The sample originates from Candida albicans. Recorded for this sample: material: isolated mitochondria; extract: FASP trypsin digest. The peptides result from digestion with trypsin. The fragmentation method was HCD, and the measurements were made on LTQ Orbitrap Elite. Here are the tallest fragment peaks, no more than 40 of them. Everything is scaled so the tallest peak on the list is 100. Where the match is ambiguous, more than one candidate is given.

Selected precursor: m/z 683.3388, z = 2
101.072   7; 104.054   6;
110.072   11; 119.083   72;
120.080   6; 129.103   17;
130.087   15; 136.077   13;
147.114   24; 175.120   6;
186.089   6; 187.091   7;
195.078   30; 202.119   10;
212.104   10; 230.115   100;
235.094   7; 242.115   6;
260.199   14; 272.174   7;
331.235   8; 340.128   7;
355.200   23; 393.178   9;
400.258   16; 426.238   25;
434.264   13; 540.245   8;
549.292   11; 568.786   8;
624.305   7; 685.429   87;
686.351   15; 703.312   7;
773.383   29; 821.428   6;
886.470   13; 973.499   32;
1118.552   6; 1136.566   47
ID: TQYSLSHDSSLK (99%)
Modifications: none | Mass error: +4.3 ppm | Intensity explained: 56% | Cleavages seen: 9 of 11 | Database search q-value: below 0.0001 | Protein match: Mis12p (MIS12, A0A1D8PRL4) | Protein positions: 958-969 | Taxon: Candida albicans | Observed mass: 1364.663 Da
Fragment matches: Imm-Q = 101.07, Imm-H = 110.07, y1-H2O = 129.10, y1-NH3 = 130.09, Imm-Y = 136.08, y1 = 147.11, a2 = 202.12, b2-H2O = 212.10, b2 = 230.12, y2 = 260.20, internal SHD = 340.13, b3 = 393.18, y4 = 434.26, y5 = 549.29, y10++ = 568.79, y11-NH3++ = 624.31, y6 = 686.35, y7 = 773.38, y8 = 886.47, y9 = 973.50, y10-H2O = 1118.55, y10 = 1136.57